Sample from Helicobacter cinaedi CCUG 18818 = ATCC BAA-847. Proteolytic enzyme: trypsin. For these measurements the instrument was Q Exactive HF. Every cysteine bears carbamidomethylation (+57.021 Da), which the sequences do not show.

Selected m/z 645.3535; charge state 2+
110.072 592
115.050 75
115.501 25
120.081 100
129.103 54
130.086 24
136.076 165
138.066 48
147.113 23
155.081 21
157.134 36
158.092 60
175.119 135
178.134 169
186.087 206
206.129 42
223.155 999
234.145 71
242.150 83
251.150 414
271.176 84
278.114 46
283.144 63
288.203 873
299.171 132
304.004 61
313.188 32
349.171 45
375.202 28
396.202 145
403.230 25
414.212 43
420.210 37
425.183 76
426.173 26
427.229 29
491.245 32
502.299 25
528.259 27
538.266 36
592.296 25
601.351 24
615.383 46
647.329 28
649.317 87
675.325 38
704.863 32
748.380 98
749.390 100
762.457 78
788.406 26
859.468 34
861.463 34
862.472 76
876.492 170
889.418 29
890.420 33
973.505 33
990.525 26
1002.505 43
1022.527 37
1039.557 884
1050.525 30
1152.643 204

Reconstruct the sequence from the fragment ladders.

The precursor ion at m/z 645.3535 carries charge 2+, so its neutral mass is 1288.692 Da.

y ions read from the C-terminal end; the starting point is water plus a proton (19.018):
y1 175.119: +156.101 = R
y2 288.203: +113.084 = L/I
y3 403.230: +115.027 = D
y4 502.299: +99.069 = V
y5 615.383: +113.084 = L/I
y6 762.457: +147.074 = F
y7 876.492: +114.035 = N
y8 1039.557: +163.065 = Y
y9 1152.643: +113.086 = L/I
From the final y ion to the whole peptide (MH+): 137.06 = H

Here is the b series, read from the N-terminus and starting from a proton (1.007):
b2 251.150: +250.143 = possibly H + L/I (order not shown)
b3 414.212: +163.062 = Y
b4 528.259: +114.047 = N
b5 675.325: +147.066 = F
b6 788.406: +113.081 = L/I
b8 1002.505: +214.099 = possibly D + V (order not shown)
Remainder from the last b ion to MH+ minus water: 269.18 = possibly L/I + R (order not shown)

So the match is HIYNFLVDLR, and its mass works out to 1288.693 Da. The steps do not tell L from I, so the letters chosen there are not shown by the ladders.

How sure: 99%
Peak annotations:
immonium H	110.072
immonium F	120.081
immonium Y	136.076
y1-NH3	158.092
y1	175.119
a2	223.155
b2	251.150
y2-NH3	271.176
YN internal	278.114
y2	288.203
NFL internal	375.202
b3-H2O	396.202
y3	403.230
b3	414.212
YNF internal	425.183
y4	502.299
b4	528.259
IYNF internal	538.266
y5	615.383
a5	647.329
b5	675.325
y6	762.457
b6	788.406
y7-NH3	859.468
y7	876.492
b8	1002.505
y8-NH3	1022.527
y8	1039.557
y9	1152.643